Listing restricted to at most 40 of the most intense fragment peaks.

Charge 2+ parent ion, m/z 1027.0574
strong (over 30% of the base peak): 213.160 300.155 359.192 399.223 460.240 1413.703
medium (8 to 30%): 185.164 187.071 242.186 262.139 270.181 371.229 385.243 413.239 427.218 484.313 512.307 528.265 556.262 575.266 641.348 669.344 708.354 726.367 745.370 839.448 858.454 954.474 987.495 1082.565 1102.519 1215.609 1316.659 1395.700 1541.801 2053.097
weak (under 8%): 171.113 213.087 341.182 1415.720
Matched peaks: 171.113 is LG internal, 185.164 is a2, 187.071 is GE internal, 213.087 is PD internal, 213.160 is b2, 242.186 is a3, 262.139 is y2, 270.181 is b3, 300.155 is LGE internal, 341.182 is y3-H2O, 359.192 is y3, 371.229 is a4, 399.223 is b4, 413.239 is LGEI internal, 427.218 is PTLD internal, 460.240 is y4, 484.313 is a5, 512.307 is b5, 556.262 is PTLDE internal, 575.266 is y5, 669.344 is PTLDEL internal, 745.370 is y7, 839.448 is b16-NH3^2+, 858.454 is y8, 987.495 is y9, 1102.519 is y10, 1215.609 is y11, 1316.659 is y12, 1395.700 is y13-H2O, 1413.703 is y13, 1541.801 is y14, 2053.097 is p
Putative IDs: {"VLGEIKPTLDELGIDTPDK": 0.99}
Monoisotopic mass: 2052.0991 Da
Bonds covered: 15 of 18
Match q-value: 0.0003
Neutral mass: 2052.100 Da
Cleavage: one end was not made by the enzyme
Order not shown by the fragments: V1-L2, G13-I14, D18-K19

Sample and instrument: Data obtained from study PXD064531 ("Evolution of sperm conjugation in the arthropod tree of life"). The digesting enzyme was trypsin. Acquisition was done on Orbitrap Fusion Lumos.